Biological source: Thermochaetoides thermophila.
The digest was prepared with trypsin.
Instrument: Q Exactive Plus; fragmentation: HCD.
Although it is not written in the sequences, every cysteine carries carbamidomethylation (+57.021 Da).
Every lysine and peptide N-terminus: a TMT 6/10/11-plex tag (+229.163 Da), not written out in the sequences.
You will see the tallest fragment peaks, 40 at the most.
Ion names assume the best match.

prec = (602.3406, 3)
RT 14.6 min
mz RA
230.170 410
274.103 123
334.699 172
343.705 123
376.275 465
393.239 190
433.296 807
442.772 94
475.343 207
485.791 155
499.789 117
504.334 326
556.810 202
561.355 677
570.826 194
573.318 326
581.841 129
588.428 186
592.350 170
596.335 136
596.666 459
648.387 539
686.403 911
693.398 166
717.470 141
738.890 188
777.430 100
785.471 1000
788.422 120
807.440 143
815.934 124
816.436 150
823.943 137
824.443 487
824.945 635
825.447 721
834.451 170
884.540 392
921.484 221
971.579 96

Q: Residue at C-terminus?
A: That is lysine (K).

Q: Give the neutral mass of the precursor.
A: Neutral mass = 3 × (m/z − 1.00728) = 1804.000 Da.

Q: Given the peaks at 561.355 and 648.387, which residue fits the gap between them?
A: Gap: 87.032 | Match: serine (S) | Residue mass: 87.032

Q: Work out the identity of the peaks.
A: 230.170 tag ion | 274.103 int(SGE) | 376.275 y1 | 433.296 y2 | 504.334 y3 | 561.355 y4 | 573.318 b3 | 596.335 precursor-H2O 3+ | 596.666 precursor-NH3 3+ | 648.387 y5 | 686.403 b4 | 777.430 y6 | 785.471 b5 | 816.436 y7-H2O | 834.451 y7 | 884.540 b6 | 921.484 y8 | 971.579 b7

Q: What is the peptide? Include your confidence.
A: NQTIVVSGESGAGK
Conf.: firm

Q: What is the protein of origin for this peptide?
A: Putative myosin MYO2 protein (CTHT_0028070, G0S7G6, Chaetomium thermophilum), residues 161 to 174.

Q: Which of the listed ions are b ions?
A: b3, b4, b5, b6 and b7.